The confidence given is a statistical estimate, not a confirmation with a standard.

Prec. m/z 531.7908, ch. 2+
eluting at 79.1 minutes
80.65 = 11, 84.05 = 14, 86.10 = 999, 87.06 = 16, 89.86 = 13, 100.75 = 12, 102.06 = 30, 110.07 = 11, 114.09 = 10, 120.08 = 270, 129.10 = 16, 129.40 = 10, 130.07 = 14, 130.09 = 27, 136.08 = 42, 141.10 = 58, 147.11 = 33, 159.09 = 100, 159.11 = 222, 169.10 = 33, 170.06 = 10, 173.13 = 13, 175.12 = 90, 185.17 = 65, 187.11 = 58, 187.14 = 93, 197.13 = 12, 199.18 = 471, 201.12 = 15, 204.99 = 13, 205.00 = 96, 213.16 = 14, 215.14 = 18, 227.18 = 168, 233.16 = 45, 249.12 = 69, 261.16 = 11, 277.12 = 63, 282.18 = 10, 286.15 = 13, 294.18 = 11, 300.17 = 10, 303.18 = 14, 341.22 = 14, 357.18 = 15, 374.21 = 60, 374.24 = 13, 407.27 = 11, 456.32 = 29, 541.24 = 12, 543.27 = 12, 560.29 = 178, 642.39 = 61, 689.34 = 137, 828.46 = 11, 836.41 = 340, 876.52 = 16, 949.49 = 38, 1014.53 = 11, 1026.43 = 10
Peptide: LLFEWAQR - very high, 99%
Calculated mass: 1061.5658 Da
Mass error: +1.2 ppm
Intensity explained: 73%
Bonds covered: 7 of 7
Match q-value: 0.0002
Neutral mass: 1061.567 Da
Identified fragments:
80.65 = 11 "unassigned", 84.05 = 14 "E-H2O immonium", 86.10 = 999 "L/I immonium", 87.06 = 16 "unassigned", 89.86 = 13 "unassigned", 100.75 = 12 "unassigned", 102.06 = 30 "E immonium", 110.07 = 11 "unassigned", 114.09 = 10 "unassigned", 120.08 = 270 "F immonium", 129.10 = 16 "unassigned", 129.40 = 10 "unassigned", 130.07 = 14 "unassigned", 130.09 = 27 "unassigned", 136.08 = 42 "unassigned", 141.10 = 58 "unassigned", 147.11 = 33 "unassigned", 159.09 = 100 "W immonium", 159.11 = 222 "unassigned", 169.10 = 33 "unassigned", 170.06 = 10 "unassigned", 173.13 = 13 "unassigned", 175.12 = 90 "y1", 185.17 = 65 "unassigned", 187.11 = 58 "unassigned", 187.14 = 93 "unassigned", 197.13 = 12 "unassigned", 199.18 = 471 "a2", 201.12 = 15 "unassigned", 204.99 = 13 "unassigned", 205.00 = 96 "unassigned", 213.16 = 14 "unassigned", 215.14 = 18 "unassigned", 227.18 = 168 "b2", 233.16 = 45 "int(LF-CO)", 249.12 = 69 "int(FE-CO)", 261.16 = 11 "int(LF)", 277.12 = 63 "int(FE)", 282.18 = 10 "unassigned", 286.15 = 13 "y2-NH3", 294.18 = 11 "unassigned", 300.17 = 10 "unassigned", 303.18 = 14 "y2", 341.22 = 14 "unassigned", 357.18 = 15 "unassigned", 374.21 = 60 "y3", 374.24 = 13 "b3", 407.27 = 11 "unassigned", 456.32 = 29 "unassigned", 541.24 = 12 "unassigned", 543.27 = 12 "y4-NH3", 560.29 = 178 "y4", 642.39 = 61 "unassigned", 689.34 = 137 "y5", 828.46 = 11 "unassigned", 836.41 = 340 "y6", 876.52 = 16 "unassigned", 949.49 = 38 "y7", 1014.53 = 11 "unassigned", 1026.43 = 10 "unassigned"

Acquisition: The peptides result from digestion with trypsin. Recorded on Q Exactive.